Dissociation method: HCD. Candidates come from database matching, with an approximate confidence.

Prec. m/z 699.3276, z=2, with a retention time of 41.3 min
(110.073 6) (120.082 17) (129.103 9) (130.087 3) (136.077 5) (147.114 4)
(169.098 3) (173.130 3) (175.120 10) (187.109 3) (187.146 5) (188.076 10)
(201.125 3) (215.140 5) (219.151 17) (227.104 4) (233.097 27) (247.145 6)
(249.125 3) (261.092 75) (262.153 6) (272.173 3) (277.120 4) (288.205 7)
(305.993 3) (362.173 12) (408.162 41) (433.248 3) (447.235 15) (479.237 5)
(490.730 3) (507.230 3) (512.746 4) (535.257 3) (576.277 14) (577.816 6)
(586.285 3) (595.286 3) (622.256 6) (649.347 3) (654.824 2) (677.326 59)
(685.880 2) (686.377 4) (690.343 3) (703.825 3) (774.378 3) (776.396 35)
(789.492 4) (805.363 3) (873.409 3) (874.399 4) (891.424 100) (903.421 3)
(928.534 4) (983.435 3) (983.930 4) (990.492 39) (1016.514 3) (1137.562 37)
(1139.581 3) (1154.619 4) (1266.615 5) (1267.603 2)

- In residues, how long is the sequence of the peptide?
  The peptide has 12 residues.

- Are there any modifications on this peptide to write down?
  None to report.

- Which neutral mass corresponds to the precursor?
  (m/z − 1.00728) × 2 = 1396.641 Da.

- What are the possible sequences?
  - MEFVDVTESNAR (0.99)

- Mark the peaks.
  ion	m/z
y1	175.120
y4	447.235
y5	576.277
y6	677.326
y7	776.396
y8	891.424
y9	990.492
y10	1137.562
y11	1266.615
b2	261.092
b3	408.162
b4	507.230
b5	622.256
y8-H2O	873.409
y8-NH3	874.399
a2	233.097
a4	479.237
int(VT-CO)	173.130
int(VT)	201.125
int(FV-CO)	219.151
int(FV)	247.145
int(EF-CO)	249.125
int(EF)	277.120
int(FVD)	362.173
imm F	120.082

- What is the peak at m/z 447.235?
  The peak at m/z 447.235 comes from y4, that is, the last 4 residues (SNAR), charge 1+.

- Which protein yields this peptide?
  Glutamine amidotransferase-like class 1 domain-containing protein 1 (GATD1, Q8NB37), residues 51 to 62.